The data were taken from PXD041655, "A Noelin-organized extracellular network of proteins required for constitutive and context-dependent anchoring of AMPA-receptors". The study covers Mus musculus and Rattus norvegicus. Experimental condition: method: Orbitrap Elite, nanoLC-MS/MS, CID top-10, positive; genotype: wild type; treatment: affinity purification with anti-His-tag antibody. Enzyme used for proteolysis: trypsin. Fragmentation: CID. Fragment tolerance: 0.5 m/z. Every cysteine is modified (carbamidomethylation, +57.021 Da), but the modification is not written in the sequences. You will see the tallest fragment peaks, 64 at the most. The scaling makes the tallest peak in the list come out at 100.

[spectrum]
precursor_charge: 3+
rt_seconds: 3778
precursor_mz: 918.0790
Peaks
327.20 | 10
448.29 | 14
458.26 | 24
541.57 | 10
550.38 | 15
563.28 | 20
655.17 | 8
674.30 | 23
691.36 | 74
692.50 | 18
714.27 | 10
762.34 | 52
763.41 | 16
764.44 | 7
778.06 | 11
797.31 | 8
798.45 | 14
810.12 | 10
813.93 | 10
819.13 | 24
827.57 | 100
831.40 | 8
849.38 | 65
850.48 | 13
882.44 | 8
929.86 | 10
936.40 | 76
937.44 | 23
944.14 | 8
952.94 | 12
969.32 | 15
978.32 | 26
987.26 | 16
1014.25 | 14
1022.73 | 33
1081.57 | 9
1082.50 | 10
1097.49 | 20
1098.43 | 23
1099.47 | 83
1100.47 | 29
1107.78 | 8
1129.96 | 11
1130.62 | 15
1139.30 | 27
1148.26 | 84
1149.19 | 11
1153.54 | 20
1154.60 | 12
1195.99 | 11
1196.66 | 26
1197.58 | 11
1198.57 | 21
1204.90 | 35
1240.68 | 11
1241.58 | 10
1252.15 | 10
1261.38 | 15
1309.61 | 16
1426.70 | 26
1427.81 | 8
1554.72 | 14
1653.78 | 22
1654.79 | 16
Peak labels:
- y4, 448.29
- y5 +D, 563.28
- y6 +Q, 691.36
- y7 +A, 762.34
- y8 +S, 849.38
- y9 +S, 936.40
- y10 +Y, 1099.47
- y10^2, 550.38
- y11 +V, 1198.57
- y16^2, 929.86
- y17^2 +P, 978.32
- y20^2 +PT[+27.9949]N, 1148.26
- y21^2 +L, 1204.90
- b5, 458.26
- b8 +PT[+27.9949]N, 798.45
- b11 +PEE, 1153.54
- b12 +S, 1240.68
- b13 +W, 1426.70
- b13^2, 714.27
- b14 +Q, 1554.72
- b14^2, 778.06
- b15 +V, 1653.78
- b15^2, 827.57
- b22^2, 1196.66
- b23^2 +E, 1261.38
- y6-NH3, 674.30
- y8-H2O, 831.40
- y10-NH3, 1082.50
- y12-NH3, 1309.61
- b4-H2O, 327.20
- b19-H2O^2, 1022.73
- b23-H2O^2, 1252.15
- y6 iso1, 692.50
- y7 iso1, 763.41
- y8 iso1, 850.48
- y9 iso1, 937.44
- y10 iso1, 1100.47
- b11 iso1, 1154.60
- b12 iso1, 1241.58
- b13 iso1, 1427.81
- b15 iso1, 1654.79
Hits:
#1 STGVLPT[+27.9949]NPEESWQVYSSAQDSEGR, probability 80%
#2 STGVLPTNPEES[+27.9949]WQVYSSAQDSEGR, probability 5%
#3 none of these, probability 15%
The site of the modification is ambiguous.
Precursor neutral mass: 2751.215 Da